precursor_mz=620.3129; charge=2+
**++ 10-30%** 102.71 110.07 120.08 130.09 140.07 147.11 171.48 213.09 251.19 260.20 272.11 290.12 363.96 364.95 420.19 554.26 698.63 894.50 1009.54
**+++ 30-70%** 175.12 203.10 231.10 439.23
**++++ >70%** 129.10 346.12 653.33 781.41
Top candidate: TEDIKVDTYR
Confidence: high
Chemical formula: C53H86N14O20 | Error: -2.4 ppm | Share of listed intensity explained: 58% | Backbone bonds with an ion: 7 of 9 | Neutral mass: 1238.611 Da
Matched peaks: y1 at 175.12, y3 at 439.23, y4 at 554.26, y5 at 653.33, y6 at 781.41, y7 at 894.50, y8 at 1009.54, b2 at 231.10, b3 at 346.12, b2-18 at 213.09, a2 at 203.10

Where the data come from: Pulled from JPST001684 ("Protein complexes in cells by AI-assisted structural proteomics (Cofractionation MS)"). Sample species: Bacillus subtilis subsp. subtilis str. 168. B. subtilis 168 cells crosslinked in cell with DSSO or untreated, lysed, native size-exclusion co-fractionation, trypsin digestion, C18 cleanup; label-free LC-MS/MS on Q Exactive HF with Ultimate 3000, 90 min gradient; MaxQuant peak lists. Sample details: strain: 168. Digestion enzyme: trypsin.